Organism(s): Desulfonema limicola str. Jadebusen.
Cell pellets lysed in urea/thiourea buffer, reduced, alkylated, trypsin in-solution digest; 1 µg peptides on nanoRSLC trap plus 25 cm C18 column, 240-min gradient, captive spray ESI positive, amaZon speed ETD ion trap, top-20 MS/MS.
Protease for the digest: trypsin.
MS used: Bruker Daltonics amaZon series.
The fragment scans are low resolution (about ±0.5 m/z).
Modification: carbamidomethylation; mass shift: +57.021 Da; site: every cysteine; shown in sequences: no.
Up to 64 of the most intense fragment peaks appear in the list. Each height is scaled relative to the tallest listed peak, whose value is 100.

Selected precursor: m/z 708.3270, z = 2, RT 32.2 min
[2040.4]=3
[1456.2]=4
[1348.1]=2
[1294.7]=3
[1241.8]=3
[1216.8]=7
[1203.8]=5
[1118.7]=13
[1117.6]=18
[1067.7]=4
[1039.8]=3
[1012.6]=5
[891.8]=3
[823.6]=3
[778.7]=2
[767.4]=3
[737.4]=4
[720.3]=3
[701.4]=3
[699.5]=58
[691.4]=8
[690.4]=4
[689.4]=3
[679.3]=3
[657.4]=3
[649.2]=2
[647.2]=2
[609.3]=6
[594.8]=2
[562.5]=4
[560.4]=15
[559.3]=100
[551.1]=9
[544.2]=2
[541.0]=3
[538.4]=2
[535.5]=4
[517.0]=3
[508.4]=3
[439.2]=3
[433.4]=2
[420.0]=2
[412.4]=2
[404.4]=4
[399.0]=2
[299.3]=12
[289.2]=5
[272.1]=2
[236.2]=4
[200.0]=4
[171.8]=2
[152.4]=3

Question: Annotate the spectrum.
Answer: 272.1 y2-NH3 | 289.2 y2 | 299.3 b3 | 404.4 y3 | 559.3 y10^2 | 679.3 y5 | 699.5 prec-H2O^2 | 737.4 b8 | 1012.6 b10 | 1117.6 y10 | 1118.7 y10 isotope | 1216.8 y11 | 1241.8 b12

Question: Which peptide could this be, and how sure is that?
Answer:
1. QAVPGGQVCDDNR (prob. 99%)